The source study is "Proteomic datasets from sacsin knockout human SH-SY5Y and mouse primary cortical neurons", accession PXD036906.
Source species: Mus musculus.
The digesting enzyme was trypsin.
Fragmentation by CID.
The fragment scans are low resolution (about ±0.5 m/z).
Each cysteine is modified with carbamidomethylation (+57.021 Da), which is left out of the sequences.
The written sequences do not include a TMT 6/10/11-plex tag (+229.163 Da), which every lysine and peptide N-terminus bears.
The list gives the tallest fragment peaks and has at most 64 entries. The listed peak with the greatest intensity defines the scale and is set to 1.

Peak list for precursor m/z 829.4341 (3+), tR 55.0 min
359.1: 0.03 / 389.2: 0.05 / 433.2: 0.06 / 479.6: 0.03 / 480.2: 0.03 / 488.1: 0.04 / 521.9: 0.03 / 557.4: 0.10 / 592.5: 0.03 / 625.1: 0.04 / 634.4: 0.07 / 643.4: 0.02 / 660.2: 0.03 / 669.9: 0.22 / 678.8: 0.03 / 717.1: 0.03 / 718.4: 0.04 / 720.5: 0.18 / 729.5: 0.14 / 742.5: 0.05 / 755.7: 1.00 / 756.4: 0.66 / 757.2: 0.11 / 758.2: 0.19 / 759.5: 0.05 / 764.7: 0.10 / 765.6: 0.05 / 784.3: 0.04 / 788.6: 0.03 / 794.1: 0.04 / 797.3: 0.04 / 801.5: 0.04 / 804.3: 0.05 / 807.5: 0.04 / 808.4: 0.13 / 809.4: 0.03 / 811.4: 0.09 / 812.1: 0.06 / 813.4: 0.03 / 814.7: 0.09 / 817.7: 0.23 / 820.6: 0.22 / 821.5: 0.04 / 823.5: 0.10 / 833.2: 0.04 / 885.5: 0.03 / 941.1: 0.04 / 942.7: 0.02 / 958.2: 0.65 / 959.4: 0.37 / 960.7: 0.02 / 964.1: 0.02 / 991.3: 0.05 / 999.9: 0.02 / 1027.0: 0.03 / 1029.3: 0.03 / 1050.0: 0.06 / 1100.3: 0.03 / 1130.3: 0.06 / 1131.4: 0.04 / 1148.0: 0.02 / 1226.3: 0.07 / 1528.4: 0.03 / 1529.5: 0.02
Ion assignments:
y(3) +TLR: 389.2
y(4) +V: 488.1
y(6) +TA: 660.2
y(7) +G: 717.1
y(7)^2+: 359.1
y(8) +S: 804.3
y(10) +PG: 958.2
y(10)^2+: 479.6
y(11) +A: 1029.3
y(12) +T: 1130.3
b(13)^2+: 729.5
b(14) +A: 1528.4
b(14)^2+: 764.7
b(15)^2+ +P: 813.4
b(12)-H2O^2+: 669.9
b(13)-H2O^2+: 720.5
b(14)-H2O^2+: 755.7
b(9)^2+ or y(12)-NH3^2+: 557.4
precursor-H2O^3+: 823.5
y(10) isotope: 959.4
y(12) isotope: 1131.4
b(14) isotope: 1529.5
Plausible peptides:
1. GALGCPQEAATATAPGSGTAVTLR (prob. 90%)
Theoretical neutral mass: 2485.2798 Da | Cleavages seen: 9 of 23 | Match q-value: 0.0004 | Organism: Mus musculus